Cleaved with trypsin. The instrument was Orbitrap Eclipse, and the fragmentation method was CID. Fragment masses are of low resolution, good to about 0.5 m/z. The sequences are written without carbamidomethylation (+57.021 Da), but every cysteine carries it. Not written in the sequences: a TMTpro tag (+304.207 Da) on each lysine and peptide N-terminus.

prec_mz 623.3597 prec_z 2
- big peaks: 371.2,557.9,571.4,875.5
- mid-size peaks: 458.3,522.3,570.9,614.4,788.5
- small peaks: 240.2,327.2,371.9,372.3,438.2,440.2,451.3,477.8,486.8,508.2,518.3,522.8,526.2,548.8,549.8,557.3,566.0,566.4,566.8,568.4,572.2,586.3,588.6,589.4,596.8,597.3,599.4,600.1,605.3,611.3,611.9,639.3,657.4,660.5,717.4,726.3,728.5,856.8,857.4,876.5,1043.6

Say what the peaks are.
m/z 371.2: y4
m/z 458.3: y5
m/z 518.3: b2
m/z 571.4: b3-H2O
m/z 572.2: b3-H2O 13C
m/z 586.3: y7
m/z 589.4: b3
m/z 614.4: parent-H2O^2
m/z 657.4: y8
m/z 660.5: b4
m/z 788.5: b6
m/z 875.5: b7
m/z 876.5: b7 13C

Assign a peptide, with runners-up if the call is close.
NVAAGASPAAL
Confidence: confident

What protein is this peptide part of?
Chaperonin GroEL (groEL, A0A291QDT9), residues 105 to 115 (not unique: other genes encoding it, 1).

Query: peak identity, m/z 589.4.
Ion b3 is the peak at m/z 589.4: the first 3 residues (NVA), charge 1+.